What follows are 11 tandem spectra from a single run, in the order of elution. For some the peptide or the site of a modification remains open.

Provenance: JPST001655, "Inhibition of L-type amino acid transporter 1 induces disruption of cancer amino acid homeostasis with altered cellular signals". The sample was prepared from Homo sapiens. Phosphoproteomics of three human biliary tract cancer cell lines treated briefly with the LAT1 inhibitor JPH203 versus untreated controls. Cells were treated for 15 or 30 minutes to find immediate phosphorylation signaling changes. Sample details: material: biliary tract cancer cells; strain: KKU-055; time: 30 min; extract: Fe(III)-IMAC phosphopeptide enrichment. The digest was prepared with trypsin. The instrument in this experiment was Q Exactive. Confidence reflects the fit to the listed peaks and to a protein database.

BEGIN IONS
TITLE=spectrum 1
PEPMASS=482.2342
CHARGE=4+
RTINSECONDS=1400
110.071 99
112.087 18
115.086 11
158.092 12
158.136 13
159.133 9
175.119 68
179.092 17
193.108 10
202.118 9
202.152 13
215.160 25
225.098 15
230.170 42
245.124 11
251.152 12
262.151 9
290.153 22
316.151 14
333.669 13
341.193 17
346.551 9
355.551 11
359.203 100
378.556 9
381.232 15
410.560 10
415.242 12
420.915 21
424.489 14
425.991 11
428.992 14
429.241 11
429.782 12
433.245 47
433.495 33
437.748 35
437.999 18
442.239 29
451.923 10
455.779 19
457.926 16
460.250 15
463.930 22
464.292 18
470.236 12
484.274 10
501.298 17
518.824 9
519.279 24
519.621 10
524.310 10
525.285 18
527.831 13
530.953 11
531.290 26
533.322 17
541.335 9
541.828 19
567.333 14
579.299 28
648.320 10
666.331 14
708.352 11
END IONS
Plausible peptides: {"[TMT6plex]-RDK[TMT6plex]S[Phospho]HSHT[Phospho]PSR": "95%"}
Modified residues: a TMT 6/10/11-plex tag on the N-terminus, a TMT 6/10/11-plex tag on K3, phosphorylation on S4 and phosphorylation on T8 | Calculated monoisotopic mass: 1924.9076 Da | Explained intensity: 44% | Protein: Serine/arginine repetitive matrix protein 2 (SRRM2, Q9UQ35)
Identified fragments:
y1+ +R	175.119
y2+ +S	262.151
y3+ +P	359.203
b2+ +[TMT6plex]-RD	501.298
b2++	251.152
b3++ +K[TMT6plex]	429.782
y1-NH3+	158.092
y2-NH3+	245.124
y3-H2O+	341.193
y4-H3PO4+	442.239
y5-H3PO4+	579.299
y5-H3PO4++	290.153
y6-H3PO4+	666.331
y6-H3PO4++	333.669
b2-NH3+	484.274
b4-H3PO4++	464.292
imm H	110.071
imm R-NH3	112.087
tag ion	230.170

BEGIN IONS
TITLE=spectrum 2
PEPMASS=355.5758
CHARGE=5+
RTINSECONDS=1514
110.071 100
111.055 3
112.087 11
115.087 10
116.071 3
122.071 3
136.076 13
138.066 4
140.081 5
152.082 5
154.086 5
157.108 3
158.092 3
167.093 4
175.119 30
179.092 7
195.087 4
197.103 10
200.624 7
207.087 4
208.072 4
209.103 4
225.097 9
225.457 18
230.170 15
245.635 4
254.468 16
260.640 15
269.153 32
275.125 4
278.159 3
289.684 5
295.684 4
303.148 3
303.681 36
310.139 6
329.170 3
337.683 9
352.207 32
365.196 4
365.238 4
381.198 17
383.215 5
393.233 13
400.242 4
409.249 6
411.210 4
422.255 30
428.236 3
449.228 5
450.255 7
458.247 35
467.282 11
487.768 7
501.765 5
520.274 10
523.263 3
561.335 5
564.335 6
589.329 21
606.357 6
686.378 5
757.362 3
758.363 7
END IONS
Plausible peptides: {"[TMT6plex]-YGRPPDSHHS[Phospho]RR": "98%"}
Modified residues: a TMT 6/10/11-plex tag on the N-terminus and phosphorylation on S10 | Calculated monoisotopic mass: 1772.8423 Da | Explained intensity: 69% | Protein: Serine/arginine-rich splicing factor 2 (SRSF2, Q01130)
Identified fragments:
y1+ +R	175.119
b1+ +[TMT6plex]-Y	393.233
b2+ +G	450.255
b3+ +R	606.357
b3++	303.681
b4++ +P	352.207
b6++ +PD	458.247
b7++ +S	501.765
y1-H2O+	157.108
y1-NH3+	158.092
y3-H3PO4+	400.242
y3-H3PO4++	200.624
y4-H3PO4++	269.153
y5-H3PO4++	337.683
y6-H3PO4++	381.198
b3-NH3+	589.329
b4-NH3+	686.378
a1+	365.238
a2+	422.255
int. SH-CO	197.103
int. SH-H2O	207.087
int. SH	225.097
int. HH	275.125
int. PPD	310.139
imm H	110.071
imm R-NH3	112.087
imm Y	136.076
tag ion	230.170

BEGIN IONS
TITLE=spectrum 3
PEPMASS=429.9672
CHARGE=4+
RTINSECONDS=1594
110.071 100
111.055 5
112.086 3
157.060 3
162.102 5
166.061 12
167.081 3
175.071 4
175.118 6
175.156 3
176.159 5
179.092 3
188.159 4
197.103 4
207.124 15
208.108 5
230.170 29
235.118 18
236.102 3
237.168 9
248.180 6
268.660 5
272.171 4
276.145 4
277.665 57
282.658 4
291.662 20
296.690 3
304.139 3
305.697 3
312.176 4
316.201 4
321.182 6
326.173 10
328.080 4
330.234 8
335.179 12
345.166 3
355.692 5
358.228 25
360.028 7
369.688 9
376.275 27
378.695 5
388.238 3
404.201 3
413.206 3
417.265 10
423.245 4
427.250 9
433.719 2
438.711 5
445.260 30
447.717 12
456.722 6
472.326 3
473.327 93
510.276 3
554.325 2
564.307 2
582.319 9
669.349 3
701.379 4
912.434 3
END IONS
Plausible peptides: {"[TMT6plex]-QSHSSS[Phospho]SPHPK[TMT6plex]": "35%", "[TMT6plex]-QSHSS[Phospho]SSPHPK[TMT6plex]": "30%", "[TMT6plex]-QSHSSSS[Phospho]PHPK[TMT6plex]": "30%"}
Same sequence; the site is what is uncertain.
Protein: Serine/arginine repetitive matrix protein 2 (SRRM2, Q9UQ35)
Identified fragments for the leading candidate:
y1+ +K[TMT6plex]	376.275
y2+ +P	473.327
y2++	237.168
y3++ +H	305.697
b1+ +[TMT6plex]-Q	358.228
b2+ +S	445.260
b3+ +H	582.319
b3++	291.662
b4+ +S	669.349
b4++	335.179
b5++ +S	378.695
b2-H2O+	427.250
b3-H2O+	564.307
b3-H2O++	282.658
b4-H2O++	326.173
b5-H2O++	369.688
b6-H3PO4++	413.206
b7-H3PO4+	912.434
b7-H3PO4++	456.722
a1+	330.234
a2+	417.265
a3+	554.325
int. SS-H2O	157.060
int. SS	175.071
int. PH-CO	207.124
int. PH	235.118
imm H	110.071
tag ion	230.170

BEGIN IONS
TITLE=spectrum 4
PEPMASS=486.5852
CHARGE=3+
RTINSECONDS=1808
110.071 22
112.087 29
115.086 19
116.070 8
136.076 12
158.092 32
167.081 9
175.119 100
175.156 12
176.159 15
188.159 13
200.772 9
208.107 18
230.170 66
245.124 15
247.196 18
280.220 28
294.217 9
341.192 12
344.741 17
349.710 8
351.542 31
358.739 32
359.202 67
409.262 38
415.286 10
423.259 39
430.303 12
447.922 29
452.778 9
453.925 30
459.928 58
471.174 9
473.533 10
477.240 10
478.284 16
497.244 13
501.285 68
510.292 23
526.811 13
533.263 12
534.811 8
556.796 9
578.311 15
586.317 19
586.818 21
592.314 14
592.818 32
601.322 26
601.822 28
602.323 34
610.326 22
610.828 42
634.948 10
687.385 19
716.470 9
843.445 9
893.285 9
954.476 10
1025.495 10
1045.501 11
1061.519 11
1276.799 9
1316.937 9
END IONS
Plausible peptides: {"[TMT6plex]-K[TMT6plex]EESS[Phospho]PSR": "90%", "[TMT6plex]-K[TMT6plex]EES[Phospho]SPSR": "5%"}
Same sequence; the site is what is uncertain.
Modified residues: a TMT 6/10/11-plex tag on the N-terminus, a TMT 6/10/11-plex tag on K1 and phosphorylation on S5 | Calculated monoisotopic mass: 1456.7329 Da | Explained intensity: 37% | Protein: Adenylyl cyclase-associated protein 2 (CAP2, P40123)
Identified fragments for the leading candidate:
y1+ +R	175.119
y3+ +PS	359.202
b1++ +[TMT6plex]-K[TMT6plex]	294.217
b2+ +E	716.470
b2++	358.739
b3++ +E	423.259
y1-NH3+	158.092
y2-NH3+	245.124
y3-H2O+	341.192
b5-H3PO4++	501.285
precursor-H3PO4+++	453.925
imm R-NH3	112.087
tag ion	230.170

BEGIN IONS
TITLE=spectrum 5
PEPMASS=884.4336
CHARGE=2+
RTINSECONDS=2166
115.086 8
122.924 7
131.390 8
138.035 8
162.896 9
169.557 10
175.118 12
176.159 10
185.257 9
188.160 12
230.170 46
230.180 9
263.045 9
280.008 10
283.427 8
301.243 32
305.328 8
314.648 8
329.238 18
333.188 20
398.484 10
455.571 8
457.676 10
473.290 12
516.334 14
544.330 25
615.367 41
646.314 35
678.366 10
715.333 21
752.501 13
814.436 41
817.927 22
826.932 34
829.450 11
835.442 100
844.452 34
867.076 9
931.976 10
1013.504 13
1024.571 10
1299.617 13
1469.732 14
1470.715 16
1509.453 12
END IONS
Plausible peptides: {"[TMT6plex]-VGSAAPSRS[Phospho]PSETGR": "90%", "[TMT6plex]-VGSAAPS[Phospho]RSPSETGR": "5%"}
Same sequence; the site is what is uncertain.
Modified residues: a TMT 6/10/11-plex tag on the N-terminus and phosphorylation on S9 | Calculated monoisotopic mass: 1766.8515 Da | Explained intensity: 48% | Protein: Protein FAM8A1 (FAM8A1, Q9UBU6)
Identified fragments for the leading candidate:
y1+ +R	175.118
y3+ +TG	333.188
y6+ +PSE	646.314
b1+ +[TMT6plex]-V	329.238
b3+ +GS	473.290
b4+ +A	544.330
b5+ +A	615.367
y7-H3PO4+	715.333
b9-H3PO4+	1024.571
a1+	301.243
a4+	516.334
precursor-H3PO4++	835.442
tag ion	230.170

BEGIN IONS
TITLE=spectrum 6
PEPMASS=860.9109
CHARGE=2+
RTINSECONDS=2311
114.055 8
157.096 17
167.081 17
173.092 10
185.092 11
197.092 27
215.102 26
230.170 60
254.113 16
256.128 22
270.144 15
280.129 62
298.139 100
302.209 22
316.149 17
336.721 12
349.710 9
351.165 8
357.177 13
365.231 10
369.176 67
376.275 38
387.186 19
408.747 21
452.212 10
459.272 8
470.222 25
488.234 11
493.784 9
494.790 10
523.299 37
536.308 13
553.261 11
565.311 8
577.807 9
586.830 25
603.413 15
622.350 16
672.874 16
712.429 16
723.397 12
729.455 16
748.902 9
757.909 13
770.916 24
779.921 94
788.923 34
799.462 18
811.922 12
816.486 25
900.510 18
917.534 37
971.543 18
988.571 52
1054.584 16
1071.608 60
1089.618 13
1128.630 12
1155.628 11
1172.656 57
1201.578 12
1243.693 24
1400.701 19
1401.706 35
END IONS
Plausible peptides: {"[Acetyl]-ATTATM[Oxidation]ATSGS[Phospho]ARK[TMT6plex]": "99%"}
Modified residues: acetylation on the N-terminus, oxidation on M6, phosphorylation on S11 and a TMT 6/10/11-plex tag on K14 | Calculated monoisotopic mass: 1719.8066 Da | Explained intensity: 38% | Protein: Eukaryotic initiation factor 4A-III (EIF4A3, P38919)
Identified fragments:
y1+ +K[TMT6plex]	376.275
y3+ +AR	603.413
b1+ +[Acetyl]-A	114.055
b2+ +T	215.102
b3+ +T	316.149
b4+ +A	387.186
b5+ +T	488.234
y5-H3PO4+	729.455
y6-H3PO4+	816.486
y7-H3PO4+	917.534
y7-H3PO4++	459.272
y8-H3PO4+	988.571
y8-H3PO4++	494.790
b2-H2O+	197.092
b3-H2O+	298.139
b4-H2O+	369.176
b5-H2O+	470.222
precursor-H3PO4++	811.922
tag ion	230.170

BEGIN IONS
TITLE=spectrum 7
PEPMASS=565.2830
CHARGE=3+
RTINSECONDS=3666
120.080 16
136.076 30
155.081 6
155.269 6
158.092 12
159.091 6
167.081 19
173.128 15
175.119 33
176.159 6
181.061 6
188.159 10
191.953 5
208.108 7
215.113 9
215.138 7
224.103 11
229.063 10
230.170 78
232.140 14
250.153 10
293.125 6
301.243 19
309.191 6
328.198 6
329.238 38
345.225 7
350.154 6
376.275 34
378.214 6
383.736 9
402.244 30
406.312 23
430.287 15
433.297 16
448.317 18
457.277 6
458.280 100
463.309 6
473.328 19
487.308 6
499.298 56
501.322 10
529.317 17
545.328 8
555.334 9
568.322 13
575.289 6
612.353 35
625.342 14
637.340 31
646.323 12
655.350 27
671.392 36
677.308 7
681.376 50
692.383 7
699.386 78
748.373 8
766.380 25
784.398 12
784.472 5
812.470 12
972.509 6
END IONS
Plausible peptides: {"[TMT6plex]-VEPGSLESS[Phospho]PGLGR": "95%", "[TMT6plex]-VEPGSLES[Phospho]SPGLGR": "5%"}
Same sequence; the site is what is uncertain.
Modified residues: a TMT 6/10/11-plex tag on the N-terminus and phosphorylation on S9 | Calculated monoisotopic mass: 1692.8287 Da | Explained intensity: 61% | Protein: La-related protein 4B (LARP4B, Q92615)
Identified fragments for the leading candidate:
y1+ +R	175.119
y2+ +G	232.140
y3+ +L	345.225
y4+ +G	402.244
y5+ +P	499.298
y5++	250.153
b1+ +[TMT6plex]-V	329.238
b2+ +E	458.280
b3+ +P	555.334
b4+ +G	612.353
b5+ +S	699.386
b6+ +L	812.470
y1-NH3+	158.092
y2-NH3+	215.113
y3-NH3+	328.198
y6-H3PO4+	568.322
y7-H3PO4+	655.350
y8-H3PO4+	784.398
b5-H2O+	681.376
a1+	301.243
a2+	430.287
a5+	671.392
a6+	784.472
int. PG	155.081
tag ion	230.170

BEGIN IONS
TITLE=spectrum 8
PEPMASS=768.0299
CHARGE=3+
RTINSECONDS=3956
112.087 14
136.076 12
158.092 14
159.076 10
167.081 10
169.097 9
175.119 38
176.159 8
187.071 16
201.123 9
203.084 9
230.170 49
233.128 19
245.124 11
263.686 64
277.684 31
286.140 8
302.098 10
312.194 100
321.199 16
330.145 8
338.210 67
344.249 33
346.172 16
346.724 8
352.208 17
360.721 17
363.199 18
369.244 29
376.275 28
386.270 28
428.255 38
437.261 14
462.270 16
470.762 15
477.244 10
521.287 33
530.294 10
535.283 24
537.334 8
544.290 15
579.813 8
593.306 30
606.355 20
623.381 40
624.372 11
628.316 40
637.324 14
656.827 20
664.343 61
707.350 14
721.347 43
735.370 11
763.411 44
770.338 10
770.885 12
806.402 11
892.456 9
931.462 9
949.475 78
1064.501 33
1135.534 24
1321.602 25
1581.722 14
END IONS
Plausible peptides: {"[TMT6plex]-RPAS[Phospho]PYGEADGEVAMVTSR": "99%"}
Modified residues: a TMT 6/10/11-plex tag on the N-terminus and phosphorylation on S4 | Calculated monoisotopic mass: 2301.0664 Da | Explained intensity: 64% | Protein: Transcription factor SOX-5 (SOX5, P35711)
Identified fragments:
y1+ +R	175.119
y3+ +TS	363.199
y4+ +V	462.270
y5+ +M	593.306
y6+ +A	664.343
y7+ +V	763.411
y8+ +E	892.456
y9+ +G	949.475
y10+ +D	1064.501
y11+ +A	1135.534
y13+ +GE	1321.602
y15+ +PY	1581.722
b1+ +[TMT6plex]-R	386.270
b3++ +PA	277.684
b12++	770.338
y1-NH3+	158.092
y2-NH3+	245.124
y3-NH3+	346.172
y9-H2O+	931.462
b3-NH3+	537.334
b4-H3PO4+	623.381
b4-H3PO4++	312.194
b5-H3PO4++	360.721
b7-H3PO4++	470.762
b8-H3PO4++	535.283
b10-H3PO4++	628.316
b11-H3PO4++	656.827
b13-H3PO4++	770.885
b14-H3PO4++	806.402
precursor-H3PO4+++	735.370
int. GE-CO	159.076
int. PA	169.097
int. GE	187.071
int. VT	201.123
int. AM	203.084
int. GEV	286.140
int. DGE	302.098
imm R-NH3	112.087
imm Y	136.076
tag ion	230.170

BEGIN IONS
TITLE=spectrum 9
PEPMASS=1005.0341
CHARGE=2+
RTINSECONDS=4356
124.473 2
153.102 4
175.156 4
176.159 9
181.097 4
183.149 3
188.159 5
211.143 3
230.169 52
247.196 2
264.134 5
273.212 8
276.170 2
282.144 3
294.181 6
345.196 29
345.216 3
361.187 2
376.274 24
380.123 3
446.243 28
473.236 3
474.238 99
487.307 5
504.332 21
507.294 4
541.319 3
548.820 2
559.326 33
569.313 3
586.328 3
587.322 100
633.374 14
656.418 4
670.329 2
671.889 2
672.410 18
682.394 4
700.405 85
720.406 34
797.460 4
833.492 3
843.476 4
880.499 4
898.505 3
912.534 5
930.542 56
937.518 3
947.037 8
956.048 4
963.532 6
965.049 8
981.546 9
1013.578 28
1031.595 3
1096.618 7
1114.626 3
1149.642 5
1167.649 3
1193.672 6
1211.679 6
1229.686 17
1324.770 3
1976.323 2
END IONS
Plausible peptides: {"[TMT6plex]-DEILPTT[Phospho]PISEQK[TMT6plex]": "99%"}
Modified residues: a TMT 6/10/11-plex tag on the N-terminus, phosphorylation on T7 and a TMT 6/10/11-plex tag on K13 | Calculated monoisotopic mass: 2008.0535 Da | Explained intensity: 82% | Protein: Small ribosomal subunit protein uS3 (RPS3, P23396)
Identified fragments:
y1+ +K[TMT6plex]	376.274
y2+ +Q	504.332
y3+ +E	633.374
y4+ +S	720.406
y5+ +I	833.492
y6+ +P	930.542
b1+ +[TMT6plex]-D	345.196
b2+ +E	474.238
b3+ +I	587.322
b4+ +L	700.405
b5+ +P	797.460
b6+ +T	898.505
y2-NH3+	487.307
y6-H2O+	912.534
y7-H3PO4+	1013.578
y7-H3PO4++	507.294
y8-H3PO4+	1114.626
y9-H3PO4+	1211.679
y10-H3PO4+	1324.770
b3-H2O+	569.313
b4-H2O+	682.394
b6-H2O+	880.499
b7-H3PO4+	981.546
a2+	446.243
a3+	559.326
a4+	672.410
precursor-H3PO4++	956.048
int. LP-CO	183.149
int. LP	211.143
int. PTT[Phospho]	380.123
tag ion	230.169

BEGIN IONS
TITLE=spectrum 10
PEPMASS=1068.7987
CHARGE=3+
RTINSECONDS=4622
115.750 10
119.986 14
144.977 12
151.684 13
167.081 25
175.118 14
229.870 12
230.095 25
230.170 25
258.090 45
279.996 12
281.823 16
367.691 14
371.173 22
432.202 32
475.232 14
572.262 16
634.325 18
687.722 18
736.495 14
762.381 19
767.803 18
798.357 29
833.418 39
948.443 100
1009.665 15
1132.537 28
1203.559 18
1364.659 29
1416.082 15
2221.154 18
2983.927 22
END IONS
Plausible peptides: {"[TMT6plex]-TSSEQADPSAPC[Carbamidomethyl]LAPSSLLS[Phospho]PEAS[Phospho]PC[Carbamidomethyl]R": "65%", "[TMT6plex]-TSSEQADPSAPC[Carbamidomethyl]LAPS[Phospho]SLLSPEAS[Phospho]PC[Carbamidomethyl]R": "10%", "[TMT6plex]-TSSEQADPSAPC[Carbamidomethyl]LAPSS[Phospho]LLSPEAS[Phospho]PC[Carbamidomethyl]R": "10%"}
Same sequence; the site is what is uncertain.
Protein: Peroxisome proliferator-activated receptor gamma coactivator-related protein 1 (PPRC1, Q5VV67)
Identified fragments for the leading candidate:
y1+ +R	175.118
y3+ +PC[Carbamidomethyl]	432.202
b4+	634.325
b5+ +Q	762.381
b6+ +A	833.418
b7+ +D	948.443
b9+ +PS	1132.537
b10+ +A	1203.559
y5-H3PO4+	572.262
y7-H3PO4+	798.357
int. PC[Carbamidomethyl]-CO	230.095
int. PC[Carbamidomethyl]	258.090
int. PC[Carbamidomethyl]L	371.173
tag ion	230.170

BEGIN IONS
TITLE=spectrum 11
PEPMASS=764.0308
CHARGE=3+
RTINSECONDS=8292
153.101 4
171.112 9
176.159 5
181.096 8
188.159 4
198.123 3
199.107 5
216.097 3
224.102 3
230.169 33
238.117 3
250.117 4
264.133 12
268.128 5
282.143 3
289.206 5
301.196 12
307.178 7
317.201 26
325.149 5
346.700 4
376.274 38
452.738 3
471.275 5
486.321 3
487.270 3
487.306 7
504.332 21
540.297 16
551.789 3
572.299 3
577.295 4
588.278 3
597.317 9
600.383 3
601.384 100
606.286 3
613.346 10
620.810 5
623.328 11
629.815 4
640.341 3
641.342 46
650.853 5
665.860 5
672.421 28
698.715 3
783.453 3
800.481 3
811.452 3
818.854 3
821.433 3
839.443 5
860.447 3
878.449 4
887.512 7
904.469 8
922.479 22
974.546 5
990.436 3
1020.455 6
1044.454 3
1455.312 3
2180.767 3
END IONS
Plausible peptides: {"[TMT6plex]-SPGS[Phospho]TPTT[Phospho]PTSSQAPQK[TMT6plex]": "45%", "[TMT6plex]-SPGST[Phospho]PTT[Phospho]PTSSQAPQK[TMT6plex]": "45%"}
Same sequence; the site is what is uncertain.
Protein: Nuclear pore complex protein Nup214 (NUP214, P35658)
Identified fragments for the leading candidate:
y1+ +K[TMT6plex]	376.274
y2+ +Q	504.332
y3+ +P	601.384
y3++	301.196
y4+ +A	672.421
y5+ +Q	800.481
y6+ +S	887.512
y7+ +S	974.546
b1+ +[TMT6plex]-S	317.201
b3+ +PG	471.275
y2-H2O+	486.321
y2-NH3+	487.306
y5-NH3+	783.453
b4-H3PO4+	540.297
b5-H3PO4+	641.342
b7-H3PO4+	839.443
b8-H3PO4+	1020.455
a1+	289.206
int. TP-CO	171.112
int. TP-H2O	181.096
int. TP	199.107
int. SQ	216.097
tag ion	230.169